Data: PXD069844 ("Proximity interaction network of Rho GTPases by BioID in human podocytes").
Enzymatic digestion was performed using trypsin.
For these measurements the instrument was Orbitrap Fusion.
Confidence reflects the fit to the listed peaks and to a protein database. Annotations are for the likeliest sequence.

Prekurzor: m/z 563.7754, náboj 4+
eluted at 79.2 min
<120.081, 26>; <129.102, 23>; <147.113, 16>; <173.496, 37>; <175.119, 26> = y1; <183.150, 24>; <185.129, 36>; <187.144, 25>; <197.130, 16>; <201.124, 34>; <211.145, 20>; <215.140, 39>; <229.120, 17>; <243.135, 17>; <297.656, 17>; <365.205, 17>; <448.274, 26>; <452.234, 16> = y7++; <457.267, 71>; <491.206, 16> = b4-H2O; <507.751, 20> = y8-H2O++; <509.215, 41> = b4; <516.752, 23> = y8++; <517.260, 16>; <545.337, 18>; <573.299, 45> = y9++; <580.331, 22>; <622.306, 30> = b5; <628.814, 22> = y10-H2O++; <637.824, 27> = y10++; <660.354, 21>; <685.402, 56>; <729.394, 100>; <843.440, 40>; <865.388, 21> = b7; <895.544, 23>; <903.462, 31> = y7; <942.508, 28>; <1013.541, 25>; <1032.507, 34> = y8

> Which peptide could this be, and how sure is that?
- EHQNIQDLEIENEDLKER [0.99]

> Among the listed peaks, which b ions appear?
b4, b5 and b7.

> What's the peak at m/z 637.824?
The annotation at m/z 637.824 is y10++, which stands for the last 10 residues (EIENEDLKER), charge 2+.